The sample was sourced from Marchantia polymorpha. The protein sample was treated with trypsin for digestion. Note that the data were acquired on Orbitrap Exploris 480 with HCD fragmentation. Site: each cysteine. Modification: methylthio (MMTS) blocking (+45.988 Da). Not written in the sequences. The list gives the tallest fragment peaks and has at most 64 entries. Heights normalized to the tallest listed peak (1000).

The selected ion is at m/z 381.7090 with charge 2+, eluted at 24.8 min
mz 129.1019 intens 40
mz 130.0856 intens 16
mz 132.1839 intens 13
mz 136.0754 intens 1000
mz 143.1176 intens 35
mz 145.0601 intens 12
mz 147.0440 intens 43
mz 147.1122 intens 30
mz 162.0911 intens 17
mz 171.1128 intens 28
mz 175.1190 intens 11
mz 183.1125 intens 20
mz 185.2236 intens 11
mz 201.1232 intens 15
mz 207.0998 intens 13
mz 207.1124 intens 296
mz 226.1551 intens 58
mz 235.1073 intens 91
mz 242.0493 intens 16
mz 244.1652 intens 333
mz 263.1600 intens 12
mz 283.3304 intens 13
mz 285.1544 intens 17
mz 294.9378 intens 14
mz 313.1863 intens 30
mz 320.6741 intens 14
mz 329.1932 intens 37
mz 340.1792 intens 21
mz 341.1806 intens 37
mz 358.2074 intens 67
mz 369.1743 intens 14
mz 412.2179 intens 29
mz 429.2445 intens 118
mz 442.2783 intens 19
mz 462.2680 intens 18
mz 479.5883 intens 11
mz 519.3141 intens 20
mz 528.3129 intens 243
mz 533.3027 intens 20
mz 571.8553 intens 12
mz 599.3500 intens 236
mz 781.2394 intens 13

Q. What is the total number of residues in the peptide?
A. 7 residues in total.

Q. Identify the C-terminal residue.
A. Lysine, symbol K.

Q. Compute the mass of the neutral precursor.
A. It comes to 761.403 Da, via (m/z − 1.00728) × 2.

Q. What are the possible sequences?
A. YAVANPK
Probability: 99%
Other candidates: none

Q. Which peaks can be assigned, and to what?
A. 136.0754: immonium Y | 244.1652: y2 | 207.1124: a2 | 528.3129: y5 | 599.3500: y6 | 429.2445: y4 | 235.1073: b2 | 358.2074: y3 | 226.1551: y2-H2O | 129.1019: y1-H2O | 341.1806: y3-NH3 | 143.1176: AV-CO internal | 147.1122: y1 | 412.2179: y4-NH3 | 171.1128: AV internal | 285.1544: VAN internal | 130.0856: y1-NH3